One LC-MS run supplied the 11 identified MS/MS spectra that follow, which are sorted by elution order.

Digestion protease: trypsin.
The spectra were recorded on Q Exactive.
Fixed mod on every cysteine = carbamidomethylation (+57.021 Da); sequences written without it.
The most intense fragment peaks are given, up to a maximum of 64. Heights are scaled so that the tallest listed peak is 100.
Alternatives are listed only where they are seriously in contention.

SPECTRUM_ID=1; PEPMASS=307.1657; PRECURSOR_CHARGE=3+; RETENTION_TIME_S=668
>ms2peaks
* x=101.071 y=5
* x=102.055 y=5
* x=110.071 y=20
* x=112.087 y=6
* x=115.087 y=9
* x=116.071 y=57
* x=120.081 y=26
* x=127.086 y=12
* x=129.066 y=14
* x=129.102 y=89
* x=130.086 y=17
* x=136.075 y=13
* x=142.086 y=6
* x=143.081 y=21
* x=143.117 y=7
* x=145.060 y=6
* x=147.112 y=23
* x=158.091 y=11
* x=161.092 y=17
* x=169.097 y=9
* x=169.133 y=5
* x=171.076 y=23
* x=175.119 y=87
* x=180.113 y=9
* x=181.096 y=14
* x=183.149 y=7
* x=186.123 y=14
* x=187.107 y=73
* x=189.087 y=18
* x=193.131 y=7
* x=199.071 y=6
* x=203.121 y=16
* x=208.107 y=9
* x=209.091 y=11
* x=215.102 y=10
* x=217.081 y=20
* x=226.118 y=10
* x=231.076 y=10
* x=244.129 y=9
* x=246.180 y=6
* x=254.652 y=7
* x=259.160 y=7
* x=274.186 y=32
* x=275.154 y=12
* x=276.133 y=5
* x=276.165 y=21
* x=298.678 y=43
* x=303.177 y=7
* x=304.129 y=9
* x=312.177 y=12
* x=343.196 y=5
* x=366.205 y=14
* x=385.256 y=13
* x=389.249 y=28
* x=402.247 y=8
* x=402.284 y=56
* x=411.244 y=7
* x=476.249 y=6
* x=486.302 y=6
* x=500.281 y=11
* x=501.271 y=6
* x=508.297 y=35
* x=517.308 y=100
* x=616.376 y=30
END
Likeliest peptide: STDVDKVR [secure]
Matched peaks:
- y_1, 175.119
- y_2, 274.186
- y_3, 402.284
- y_4, 517.308
- y_4++, 259.160
- y_5, 616.376
- y_6++, 366.205
- b_2, 189.087
- y_1-NH3, 158.091
- y_3-NH3, 385.256
- y_3-NH3++, 193.131
- y_4-NH3, 500.281
- b_2-H2O, 171.076
- a_2, 161.092
- internal-VDK, 343.196
- immonium R-NH3, 112.087

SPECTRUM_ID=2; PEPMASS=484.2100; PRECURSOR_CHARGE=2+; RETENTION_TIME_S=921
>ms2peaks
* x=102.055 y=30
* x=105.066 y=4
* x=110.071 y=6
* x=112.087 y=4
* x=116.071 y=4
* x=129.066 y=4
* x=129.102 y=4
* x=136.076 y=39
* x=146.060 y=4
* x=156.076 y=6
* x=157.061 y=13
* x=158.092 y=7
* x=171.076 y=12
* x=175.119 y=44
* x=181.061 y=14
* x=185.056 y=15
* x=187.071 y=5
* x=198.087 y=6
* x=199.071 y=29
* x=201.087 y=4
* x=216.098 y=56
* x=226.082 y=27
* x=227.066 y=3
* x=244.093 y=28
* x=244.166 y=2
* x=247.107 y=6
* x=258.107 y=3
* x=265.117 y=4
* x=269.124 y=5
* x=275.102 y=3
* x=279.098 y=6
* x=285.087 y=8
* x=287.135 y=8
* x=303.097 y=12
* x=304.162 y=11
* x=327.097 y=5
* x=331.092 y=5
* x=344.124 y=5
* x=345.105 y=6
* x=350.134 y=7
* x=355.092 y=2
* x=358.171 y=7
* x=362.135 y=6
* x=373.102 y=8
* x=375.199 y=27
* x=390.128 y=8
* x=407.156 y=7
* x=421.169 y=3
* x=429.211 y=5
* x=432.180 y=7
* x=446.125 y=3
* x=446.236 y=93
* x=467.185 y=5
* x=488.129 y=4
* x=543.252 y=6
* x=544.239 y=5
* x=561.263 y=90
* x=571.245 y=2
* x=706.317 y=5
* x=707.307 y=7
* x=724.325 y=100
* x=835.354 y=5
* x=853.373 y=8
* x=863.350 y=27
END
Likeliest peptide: NEYDAAER [secure]
Matched peaks:
- y_1, 175.119
- y_2, 304.162
- y_3, 375.199
- y_4, 446.236
- y_5, 561.263
- y_6, 724.325
- y_7, 853.373
- b_2, 244.093
- b_3, 407.156
- y_1-NH3, 158.092
- y_2-NH3, 287.135
- y_3-NH3, 358.171
- y_4-NH3, 429.211
- y_5-H2O, 543.252
- y_5-NH3, 544.239
- y_6-H2O, 706.317
- y_6-NH3, 707.307
- y_7-H2O, 835.354
- b_2-H2O, 226.082
- b_2-NH3, 227.066
- b_3-NH3, 390.128
- a_2, 216.098
- internal-DA, 187.071
- internal-AE, 201.087
- internal-DAA, 258.107
- internal-YD, 279.098
- internal-YDA, 350.134
- internal-YDAA, 421.169
- immonium E, 102.055
- immonium R-NH3, 112.087
- immonium Y, 136.076

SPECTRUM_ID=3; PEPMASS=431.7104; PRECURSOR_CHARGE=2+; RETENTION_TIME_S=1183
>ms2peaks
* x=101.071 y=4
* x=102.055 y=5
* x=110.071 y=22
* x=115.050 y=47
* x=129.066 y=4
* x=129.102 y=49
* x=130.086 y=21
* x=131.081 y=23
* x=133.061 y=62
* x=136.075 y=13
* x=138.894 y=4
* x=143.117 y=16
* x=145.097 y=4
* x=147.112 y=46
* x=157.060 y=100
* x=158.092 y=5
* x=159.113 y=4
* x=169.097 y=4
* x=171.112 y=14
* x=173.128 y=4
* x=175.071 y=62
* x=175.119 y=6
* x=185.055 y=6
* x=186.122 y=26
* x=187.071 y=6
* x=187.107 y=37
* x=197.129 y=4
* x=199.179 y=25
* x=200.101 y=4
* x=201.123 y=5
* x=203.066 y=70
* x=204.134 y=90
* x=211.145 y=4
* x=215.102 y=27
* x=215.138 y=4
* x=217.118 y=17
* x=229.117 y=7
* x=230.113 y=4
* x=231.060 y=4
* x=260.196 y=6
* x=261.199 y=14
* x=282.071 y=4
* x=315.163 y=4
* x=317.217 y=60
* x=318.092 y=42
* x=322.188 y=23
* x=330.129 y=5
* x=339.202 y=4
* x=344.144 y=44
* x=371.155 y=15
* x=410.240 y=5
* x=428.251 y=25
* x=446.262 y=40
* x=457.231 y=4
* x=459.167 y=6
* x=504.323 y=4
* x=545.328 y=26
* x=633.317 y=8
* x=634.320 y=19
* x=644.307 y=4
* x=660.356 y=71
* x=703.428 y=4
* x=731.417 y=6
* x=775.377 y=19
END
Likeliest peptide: SDDVELGK [secure]
Matched peaks:
- y_1, 147.112
- y_2, 204.134
- y_3, 317.217
- y_4, 446.262
- y_5, 545.328
- y_6, 660.356
- y_7, 775.377
- b_2, 203.066
- b_3, 318.092
- y_1-H2O, 129.102
- y_1-NH3, 130.086
- y_2-H2O, 186.122
- y_2-NH3, 187.107
- y_4-H2O, 428.251
- b_2-H2O, 185.055
- a_2, 175.071
- internal-LG-CO, 143.117
- internal-LG, 171.112
- internal-VE-CO, 201.123
- internal-DV, 215.102
- internal-VE, 229.117
- internal-DD, 231.060
- internal-DDV, 330.129
- internal-DVE, 344.144
- internal-DVEL, 457.231
- internal-DDVE, 459.167
- immonium E, 102.055

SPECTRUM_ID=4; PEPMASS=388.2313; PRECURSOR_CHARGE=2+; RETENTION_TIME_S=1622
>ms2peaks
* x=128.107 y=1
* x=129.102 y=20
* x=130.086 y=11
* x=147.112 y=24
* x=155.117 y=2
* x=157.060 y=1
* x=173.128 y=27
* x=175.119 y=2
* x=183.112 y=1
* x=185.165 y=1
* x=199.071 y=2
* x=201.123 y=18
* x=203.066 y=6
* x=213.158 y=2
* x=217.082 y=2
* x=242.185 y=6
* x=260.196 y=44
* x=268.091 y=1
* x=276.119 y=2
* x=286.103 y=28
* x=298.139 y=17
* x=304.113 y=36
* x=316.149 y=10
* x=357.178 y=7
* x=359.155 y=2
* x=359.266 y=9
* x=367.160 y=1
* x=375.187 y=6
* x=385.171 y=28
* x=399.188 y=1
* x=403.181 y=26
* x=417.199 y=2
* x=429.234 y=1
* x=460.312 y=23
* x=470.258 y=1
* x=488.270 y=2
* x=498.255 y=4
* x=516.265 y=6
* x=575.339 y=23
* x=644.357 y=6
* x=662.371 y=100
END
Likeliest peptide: ISDTVLK [secure]
Matched peaks:
- y_1, 147.112
- y_2, 260.196
- y_3, 359.266
- y_4, 460.312
- y_5, 575.339
- y_6, 662.371
- b_2, 201.123
- b_3, 316.149
- b_4, 417.199
- b_5, 516.265
- y_1-H2O, 129.102
- y_1-NH3, 130.086
- y_2-H2O, 242.185
- y_6-H2O, 644.357
- b_2-H2O, 183.112
- b_3-H2O, 298.139
- b_4-H2O, 399.188
- b_5-H2O, 498.255
- a_2, 173.128
- a_5, 488.270
- internal-VL-CO, 185.165
- internal-DT-H2O, 199.071
- internal-SD, 203.066
- internal-VL, 213.158
- internal-DT, 217.082
- internal-SDT-H2O, 286.103
- internal-SDT, 304.113
- internal-SDTV, 403.181
- internal-DTVL, 429.234

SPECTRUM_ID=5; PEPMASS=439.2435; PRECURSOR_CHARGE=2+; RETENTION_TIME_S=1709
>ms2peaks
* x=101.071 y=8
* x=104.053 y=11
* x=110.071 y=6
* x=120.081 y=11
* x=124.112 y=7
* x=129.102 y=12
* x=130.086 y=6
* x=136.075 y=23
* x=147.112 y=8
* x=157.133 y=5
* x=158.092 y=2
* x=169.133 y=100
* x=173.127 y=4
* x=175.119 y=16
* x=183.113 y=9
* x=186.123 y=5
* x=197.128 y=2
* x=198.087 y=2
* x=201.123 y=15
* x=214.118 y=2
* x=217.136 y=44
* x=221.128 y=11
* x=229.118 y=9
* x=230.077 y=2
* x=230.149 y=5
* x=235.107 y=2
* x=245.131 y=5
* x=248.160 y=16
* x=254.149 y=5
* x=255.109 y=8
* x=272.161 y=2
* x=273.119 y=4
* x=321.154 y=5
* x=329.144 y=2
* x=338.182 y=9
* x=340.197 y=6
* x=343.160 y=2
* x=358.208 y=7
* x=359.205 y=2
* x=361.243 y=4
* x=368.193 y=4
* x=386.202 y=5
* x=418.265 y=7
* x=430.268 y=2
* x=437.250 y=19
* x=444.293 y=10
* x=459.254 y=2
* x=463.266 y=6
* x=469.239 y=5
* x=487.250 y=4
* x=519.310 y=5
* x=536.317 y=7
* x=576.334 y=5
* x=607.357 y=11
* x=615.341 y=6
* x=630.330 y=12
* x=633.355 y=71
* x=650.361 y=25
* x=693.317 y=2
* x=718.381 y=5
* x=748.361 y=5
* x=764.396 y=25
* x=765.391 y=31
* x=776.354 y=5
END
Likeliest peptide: LMGGTGLTK [secure]
Matched peaks:
- y_1, 147.112
- y_2, 248.160
- y_3, 361.243
- y_4, 418.265
- y_5, 519.310
- y_6, 576.334
- y_7, 633.355
- y_8, 764.396
- b_2, 245.131
- b_7, 630.330
- y_1-H2O, 129.102
- y_1-NH3, 130.086
- y_2-H2O, 230.149
- y_4-NH3++, 201.123
- y_7-H2O, 615.341
- a_2, 217.136
- internal-TGL-H2O, 254.149
- internal-TGL, 272.161
- internal-GGTG, 273.119
- immonium M, 104.053

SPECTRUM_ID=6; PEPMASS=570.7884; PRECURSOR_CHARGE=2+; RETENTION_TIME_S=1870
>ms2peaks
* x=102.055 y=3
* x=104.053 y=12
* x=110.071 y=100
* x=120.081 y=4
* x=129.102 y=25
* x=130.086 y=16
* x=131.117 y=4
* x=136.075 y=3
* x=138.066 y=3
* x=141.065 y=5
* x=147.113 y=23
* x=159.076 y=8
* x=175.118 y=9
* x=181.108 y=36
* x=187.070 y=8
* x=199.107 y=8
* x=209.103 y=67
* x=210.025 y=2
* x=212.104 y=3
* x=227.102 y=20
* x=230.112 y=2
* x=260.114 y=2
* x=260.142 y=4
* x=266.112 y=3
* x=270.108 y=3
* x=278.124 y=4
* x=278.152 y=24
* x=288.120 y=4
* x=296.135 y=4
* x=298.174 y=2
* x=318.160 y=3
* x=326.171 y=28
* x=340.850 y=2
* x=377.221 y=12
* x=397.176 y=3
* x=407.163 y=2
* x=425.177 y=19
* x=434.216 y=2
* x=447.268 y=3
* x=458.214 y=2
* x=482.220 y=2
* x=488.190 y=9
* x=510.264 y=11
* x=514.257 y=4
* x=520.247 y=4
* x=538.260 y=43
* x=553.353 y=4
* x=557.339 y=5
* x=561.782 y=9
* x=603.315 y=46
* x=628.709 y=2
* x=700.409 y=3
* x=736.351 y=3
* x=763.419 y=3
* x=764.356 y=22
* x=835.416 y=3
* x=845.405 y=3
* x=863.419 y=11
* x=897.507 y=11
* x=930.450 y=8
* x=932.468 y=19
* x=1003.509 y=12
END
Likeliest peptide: HASEIPEVMK [secure]
Matched peaks:
- y_1, 147.113
- y_2, 278.152
- y_3, 377.221
- y_5, 603.315
- y_8, 932.468
- y_9, 1003.509
- b_2, 209.103
- b_3, 296.135
- b_4, 425.177
- b_5, 538.260
- b_6++, 318.160
- b_7, 764.356
- b_8, 863.419
- y_1-H2O, 129.102
- y_1-NH3, 130.086
- y_2-H2O, 260.142
- b_3-H2O, 278.124
- b_4-H2O, 407.163
- b_5-H2O, 520.247
- b_8-H2O, 845.405
- a_2, 181.108
- a_5, 510.264
- precursor-H2O++, 561.782
- internal-AS-H2O, 141.065
- internal-AS, 159.076
- internal-PE-CO, 199.107
- internal-PE, 227.102
- internal-ASE-H2O, 270.108
- internal-ASE, 288.120
- internal-PEV, 326.171
- immonium E, 102.055
- immonium M, 104.053
- immonium H, 110.071

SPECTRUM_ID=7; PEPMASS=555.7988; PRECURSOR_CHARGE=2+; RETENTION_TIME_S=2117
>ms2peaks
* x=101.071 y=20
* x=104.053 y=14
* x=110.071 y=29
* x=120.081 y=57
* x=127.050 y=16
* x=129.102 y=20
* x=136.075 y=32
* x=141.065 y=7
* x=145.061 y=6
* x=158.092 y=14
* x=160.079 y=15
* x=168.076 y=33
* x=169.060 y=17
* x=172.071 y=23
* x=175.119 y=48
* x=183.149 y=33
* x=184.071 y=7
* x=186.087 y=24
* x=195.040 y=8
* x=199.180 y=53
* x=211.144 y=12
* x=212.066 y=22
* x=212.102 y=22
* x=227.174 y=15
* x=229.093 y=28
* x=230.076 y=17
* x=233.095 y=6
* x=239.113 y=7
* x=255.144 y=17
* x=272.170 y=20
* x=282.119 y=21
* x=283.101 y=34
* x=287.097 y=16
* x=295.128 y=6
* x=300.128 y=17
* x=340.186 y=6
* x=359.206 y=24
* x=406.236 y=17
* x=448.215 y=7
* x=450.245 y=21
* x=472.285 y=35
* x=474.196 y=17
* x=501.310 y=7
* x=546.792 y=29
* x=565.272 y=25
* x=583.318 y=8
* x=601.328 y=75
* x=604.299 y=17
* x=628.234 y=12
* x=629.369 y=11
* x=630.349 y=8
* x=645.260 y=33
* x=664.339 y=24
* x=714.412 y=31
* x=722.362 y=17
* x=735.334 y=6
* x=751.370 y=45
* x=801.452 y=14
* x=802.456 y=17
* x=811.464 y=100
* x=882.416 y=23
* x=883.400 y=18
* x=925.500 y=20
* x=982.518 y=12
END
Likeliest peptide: QGNPIELSPR [secure]
Matched peaks:
- y_1, 175.119
- y_2, 272.170
- y_3, 359.206
- y_4, 472.285
- y_5, 601.328
- y_6, 714.412
- y_7, 811.464
- y_7++, 406.236
- y_8, 925.500
- y_9, 982.518
- b_2, 186.087
- b_3, 300.128
- y_2-NH3, 255.144
- y_5-H2O, 583.318
- b_2-H2O, 168.076
- b_2-NH3, 169.060
- b_3-H2O, 282.119
- b_3-NH3, 283.101
- a_1, 101.071
- a_2, 158.092
- precursor-H2O++, 546.792
- internal-GN, 172.071
- internal-PI-CO, 183.149
- internal-PI, 211.144
- internal-NP, 212.102
- internal-PIE, 340.186

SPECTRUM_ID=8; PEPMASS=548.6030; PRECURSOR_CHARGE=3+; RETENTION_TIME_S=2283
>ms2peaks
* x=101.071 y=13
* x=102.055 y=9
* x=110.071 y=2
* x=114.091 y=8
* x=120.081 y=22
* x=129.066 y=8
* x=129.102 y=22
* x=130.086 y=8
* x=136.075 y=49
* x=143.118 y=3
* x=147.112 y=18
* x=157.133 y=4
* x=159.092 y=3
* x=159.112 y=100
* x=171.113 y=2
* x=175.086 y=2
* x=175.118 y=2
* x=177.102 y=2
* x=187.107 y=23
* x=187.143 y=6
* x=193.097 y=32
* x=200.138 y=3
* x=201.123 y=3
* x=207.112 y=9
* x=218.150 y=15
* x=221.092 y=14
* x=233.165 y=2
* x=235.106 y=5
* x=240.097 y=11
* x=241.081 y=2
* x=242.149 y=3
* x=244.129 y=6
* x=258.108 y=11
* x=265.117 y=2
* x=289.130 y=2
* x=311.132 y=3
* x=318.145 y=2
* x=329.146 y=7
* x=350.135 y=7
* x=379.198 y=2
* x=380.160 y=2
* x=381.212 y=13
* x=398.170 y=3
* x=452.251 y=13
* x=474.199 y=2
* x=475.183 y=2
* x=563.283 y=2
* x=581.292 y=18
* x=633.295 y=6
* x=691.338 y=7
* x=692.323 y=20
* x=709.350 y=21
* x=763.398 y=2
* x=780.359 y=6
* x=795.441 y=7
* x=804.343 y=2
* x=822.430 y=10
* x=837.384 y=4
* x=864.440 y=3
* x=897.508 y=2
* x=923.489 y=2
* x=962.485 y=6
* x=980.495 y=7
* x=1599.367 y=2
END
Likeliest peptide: SVGYEQGTIQEAYAK [secure]
Matched peaks:
- y_1, 147.112
- y_2, 218.150
- y_3, 381.212
- y_4, 452.251
- y_5, 581.292
- y_6, 709.350
- y_7, 822.430
- y_8, 923.489
- y_9, 980.495
- b_2, 187.107
- b_3, 244.129
- y_1-H2O, 129.102
- y_1-NH3, 130.086
- y_2-H2O, 200.138
- y_2-NH3, 201.123
- y_5-H2O, 563.283
- y_6-H2O, 691.338
- y_6-NH3, 692.323
- y_9-H2O, 962.485
- b_8-H2O, 804.343
- a_2, 159.112
- internal-GY-CO, 193.097
- internal-AY-CO, 207.112
- internal-GY, 221.092
- internal-AY, 235.106
- internal-EQ-H2O, 240.097
- internal-IQ, 242.149
- internal-EQ, 258.108
- internal-QEA-H2O, 311.132
- internal-QEA, 329.146
- internal-GYE, 350.135
- immonium Q, 101.071
- immonium E, 102.055
- immonium Y, 136.075

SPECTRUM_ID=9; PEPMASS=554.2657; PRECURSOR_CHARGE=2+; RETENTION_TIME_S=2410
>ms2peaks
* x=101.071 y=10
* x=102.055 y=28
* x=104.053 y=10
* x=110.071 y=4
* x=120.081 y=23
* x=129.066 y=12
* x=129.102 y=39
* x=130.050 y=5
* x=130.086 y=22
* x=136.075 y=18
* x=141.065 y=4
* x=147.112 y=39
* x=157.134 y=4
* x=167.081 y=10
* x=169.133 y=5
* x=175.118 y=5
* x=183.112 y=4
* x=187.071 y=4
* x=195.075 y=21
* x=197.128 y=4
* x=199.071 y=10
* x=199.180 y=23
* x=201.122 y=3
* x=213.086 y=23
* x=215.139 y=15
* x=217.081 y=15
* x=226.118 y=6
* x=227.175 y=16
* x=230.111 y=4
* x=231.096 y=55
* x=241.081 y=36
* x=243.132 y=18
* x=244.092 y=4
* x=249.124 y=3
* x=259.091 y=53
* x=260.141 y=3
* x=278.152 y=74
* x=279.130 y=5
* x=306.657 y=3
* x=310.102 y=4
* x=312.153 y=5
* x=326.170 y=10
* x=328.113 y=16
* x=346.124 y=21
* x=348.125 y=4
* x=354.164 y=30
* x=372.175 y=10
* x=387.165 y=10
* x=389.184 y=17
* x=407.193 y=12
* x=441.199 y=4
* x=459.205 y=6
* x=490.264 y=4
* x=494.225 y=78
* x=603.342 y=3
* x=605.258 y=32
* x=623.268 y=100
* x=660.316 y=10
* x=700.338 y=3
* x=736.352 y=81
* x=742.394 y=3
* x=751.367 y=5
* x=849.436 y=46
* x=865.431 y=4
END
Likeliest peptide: EELLESEMK [secure]
Matched peaks:
- y_1, 147.112
- y_2, 278.152
- y_3, 407.193
- y_4, 494.225
- y_5, 623.268
- y_6, 736.352
- y_7, 849.436
- b_2, 259.091
- b_3, 372.175
- y_1-H2O, 129.102
- y_1-NH3, 130.086
- y_2-H2O, 260.141
- y_3-H2O, 389.184
- y_5-H2O, 605.258
- b_2-H2O, 241.081
- b_3-H2O, 354.164
- a_1, 102.055
- a_2, 231.096
- internal-ES-H2O, 199.071
- internal-LL-CO, 199.180
- internal-EL-CO, 215.139
- internal-ES, 217.081
- internal-LL, 227.175
- internal-EL, 243.132
- internal-ESE-H2O, 328.113
- internal-ESE, 346.124
- internal-LESE, 459.205
- immonium M, 104.053

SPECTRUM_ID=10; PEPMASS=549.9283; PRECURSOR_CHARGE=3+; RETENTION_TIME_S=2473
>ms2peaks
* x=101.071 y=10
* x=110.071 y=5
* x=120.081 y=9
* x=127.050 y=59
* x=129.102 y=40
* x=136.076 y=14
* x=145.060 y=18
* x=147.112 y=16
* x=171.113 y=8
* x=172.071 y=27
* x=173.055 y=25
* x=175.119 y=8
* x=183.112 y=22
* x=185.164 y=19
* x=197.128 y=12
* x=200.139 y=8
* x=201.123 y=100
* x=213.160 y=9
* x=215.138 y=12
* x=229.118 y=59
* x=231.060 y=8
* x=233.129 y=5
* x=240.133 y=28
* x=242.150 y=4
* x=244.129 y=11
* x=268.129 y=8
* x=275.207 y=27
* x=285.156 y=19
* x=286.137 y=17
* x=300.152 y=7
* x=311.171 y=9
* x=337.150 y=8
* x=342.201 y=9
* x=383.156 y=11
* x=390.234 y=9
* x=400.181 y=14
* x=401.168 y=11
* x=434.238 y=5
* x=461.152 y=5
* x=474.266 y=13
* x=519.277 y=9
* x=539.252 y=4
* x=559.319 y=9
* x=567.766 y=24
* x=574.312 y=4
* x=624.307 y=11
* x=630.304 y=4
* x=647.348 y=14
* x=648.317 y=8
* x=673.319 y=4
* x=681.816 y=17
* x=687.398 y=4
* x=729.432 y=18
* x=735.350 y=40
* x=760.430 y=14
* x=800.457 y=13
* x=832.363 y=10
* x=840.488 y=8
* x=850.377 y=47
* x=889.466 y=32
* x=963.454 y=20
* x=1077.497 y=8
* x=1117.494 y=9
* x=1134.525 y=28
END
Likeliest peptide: GDLDLGNLDSEEDKK [secure]
Matched peaks:
- y_1, 147.112
- y_2, 275.207
- y_3, 390.234
- y_4, 519.277
- y_5, 648.317
- y_6, 735.350
- y_7, 850.377
- y_8, 963.454
- y_9, 1077.497
- y_9++, 539.252
- y_10, 1134.525
- y_10++, 567.766
- y_11++, 624.307
- y_12++, 681.816
- b_2, 173.055
- b_3, 286.137
- b_4, 401.168
- y_1-H2O, 129.102
- y_5-H2O, 630.304
- y_7-H2O, 832.363
- y_10-NH3, 1117.494
- b_3-H2O, 268.129
- b_4-H2O, 383.156
- a_2, 145.060
- internal-LGN, 285.156
- internal-LDL, 342.201
- internal-DLGN, 400.181
- internal-DSEE, 461.152

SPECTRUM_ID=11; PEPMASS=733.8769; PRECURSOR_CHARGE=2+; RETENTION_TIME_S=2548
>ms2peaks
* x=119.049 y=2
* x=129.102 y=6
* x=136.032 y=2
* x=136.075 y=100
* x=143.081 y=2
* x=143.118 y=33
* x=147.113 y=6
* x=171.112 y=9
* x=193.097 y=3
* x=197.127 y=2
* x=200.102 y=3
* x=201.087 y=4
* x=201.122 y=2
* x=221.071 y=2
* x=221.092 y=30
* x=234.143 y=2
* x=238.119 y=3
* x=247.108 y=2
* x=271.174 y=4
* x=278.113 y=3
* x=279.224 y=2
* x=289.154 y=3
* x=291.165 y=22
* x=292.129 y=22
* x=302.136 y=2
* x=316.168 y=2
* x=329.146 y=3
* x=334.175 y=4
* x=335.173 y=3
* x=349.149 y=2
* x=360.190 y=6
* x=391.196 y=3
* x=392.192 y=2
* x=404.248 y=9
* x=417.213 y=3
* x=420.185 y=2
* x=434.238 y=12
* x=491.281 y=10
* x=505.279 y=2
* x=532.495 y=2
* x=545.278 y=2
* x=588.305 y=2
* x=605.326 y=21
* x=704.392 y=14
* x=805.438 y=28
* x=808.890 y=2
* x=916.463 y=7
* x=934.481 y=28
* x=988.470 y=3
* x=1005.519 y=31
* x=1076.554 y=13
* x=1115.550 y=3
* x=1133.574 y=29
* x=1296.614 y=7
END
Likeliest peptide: GIYGAAETVNSIGSK [secure]
Matched peaks:
- y_1, 147.113
- y_2, 234.143
- y_3, 291.165
- y_4, 404.248
- y_5, 491.281
- y_6, 605.326
- y_7, 704.392
- y_8, 805.438
- y_9, 934.481
- y_10, 1005.519
- y_11, 1076.554
- y_12, 1133.574
- b_2, 171.112
- b_3, 334.175
- b_4, 391.196
- y_1-H2O, 129.102
- y_9-H2O, 916.463
- b_3-H2O, 316.168
- a_2, 143.118
- internal-AA, 143.081
- internal-YG-CO, 193.097
- internal-GAA, 200.102
- internal-AE, 201.087
- internal-TV, 201.122
- internal-YG, 221.092
- internal-YGA, 292.129
- internal-AET, 302.136
- internal-GAAE, 329.146
- immonium Y, 136.075